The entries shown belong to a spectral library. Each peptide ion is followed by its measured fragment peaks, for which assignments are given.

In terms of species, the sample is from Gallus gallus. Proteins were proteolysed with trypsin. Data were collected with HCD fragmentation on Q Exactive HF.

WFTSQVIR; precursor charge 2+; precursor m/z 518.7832
120.081(0.464) immonium F
129.066(0.044)
129.102(0.274)
130.065(0.303)
130.086(0.093)
132.081(0.173)
136.076(1.000)
143.118(0.180)
147.113(0.166)
157.134(0.051)
158.092(0.105) y1-17
159.092(0.828) immonium W
169.134(0.049)
170.060(0.511)
171.113(0.080)
173.128(0.179)
175.119(0.775) y1
185.164(0.065)
187.086(0.072)
187.144(0.058)
197.128(0.058)
199.108(0.074)
199.180(0.141)
201.124(0.113)
215.139(0.082)
227.103(0.098)
227.176(0.060)
230.115(0.047)
231.095(0.046)
234.127(0.227)
244.113(0.053)
249.123(0.045)
249.159(0.298)
261.138(0.094)
271.177(0.060) y2-17
273.119(0.087)
288.204(0.084) y2
289.134(0.326)
290.141(0.052)
299.062(0.049)
306.160(0.228) a2
317.129(0.077)
329.193(0.050)
371.204(0.178)
375.236(0.071)
387.268(0.064) y3
403.230(0.152)
488.320(0.107)
501.227(0.047)
515.329(0.066) y4
573.374(0.060)
597.300(0.099)
602.363(0.224) y5
616.382(0.086)
633.318(0.046)
635.354(0.044)
703.410(0.666) y6
717.426(0.099)
726.337(0.181)
759.435(0.283)
809.411(0.055)
832.458(0.049)
850.479(0.362) y7
872.517(0.043)
Conf.: very strong

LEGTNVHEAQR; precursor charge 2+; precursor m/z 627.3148
129.102(1.000)
130.086(0.201)
133.043(0.151)
136.076(0.258)
141.493(0.102)
141.509(0.089)
143.118(0.099)
147.113(0.254)
157.132(0.109)
175.119(0.330) y1
215.140(0.394) a2
228.623(0.220)
228.647(0.127)
243.135(0.169) b2
261.153(0.108)
270.337(0.089)
322.186(0.270)
332.191(0.094)
358.209(0.097)
374.211(0.145) y3
503.260(0.181) y4
640.314(0.491) y5
689.544(0.102)
739.395(0.113) y6
853.419(0.138) y7
854.450(0.137)
1011.493(0.259) y9
Conf.: very strong